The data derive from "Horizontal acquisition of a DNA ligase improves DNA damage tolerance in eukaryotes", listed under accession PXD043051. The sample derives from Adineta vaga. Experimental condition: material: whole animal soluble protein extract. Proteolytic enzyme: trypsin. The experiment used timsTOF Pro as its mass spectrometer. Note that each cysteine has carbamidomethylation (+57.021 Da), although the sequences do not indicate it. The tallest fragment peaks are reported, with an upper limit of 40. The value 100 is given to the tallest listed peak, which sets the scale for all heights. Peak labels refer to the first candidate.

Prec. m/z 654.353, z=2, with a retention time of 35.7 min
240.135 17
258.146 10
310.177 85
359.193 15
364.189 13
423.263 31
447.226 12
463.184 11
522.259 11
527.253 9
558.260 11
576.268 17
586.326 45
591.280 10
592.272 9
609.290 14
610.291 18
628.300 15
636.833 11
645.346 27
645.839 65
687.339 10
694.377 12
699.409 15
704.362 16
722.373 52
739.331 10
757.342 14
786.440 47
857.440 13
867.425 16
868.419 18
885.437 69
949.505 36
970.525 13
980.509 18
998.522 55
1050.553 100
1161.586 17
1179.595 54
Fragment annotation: 310.177 is y2 +YK, 423.263 is y3 +I, 586.326 is y4 +Y, 699.409 is y5 +I, 786.440 is y6 +S, 949.505 is y7 +Y, 1050.553 is y8 +T, 1179.595 is y9 +E, 258.146 is b2 +KE, 359.193 is b3 +T, 522.259 is b4 +Y, 609.290 is b5 +S, 722.373 is b6 +I, 885.437 is b7 +Y, 998.522 is b8 +I, 1161.586 is b9 +Y, 240.135 is b2-H2O, 591.280 is b5-H2O, 704.362 is b6-H2O, 867.425 is b7-H2O, 868.419 is b7-NH3, 980.509 is b8-H2O, 694.377 is a6, 857.440 is a7, 970.525 is a8, 645.346 is precursor-H2O^2, 645.839 is precursor-NH3^2, 364.189 is int(YSI), 527.253 is int(YSIY)
Best candidate: KETYSIYIYK
Estimated confidence: 99%
Could also be: none
PTMs: none; Elemental formula: C63H94N12O18; Bond coverage: 9 of 9; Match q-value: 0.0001; Order taken from the database: none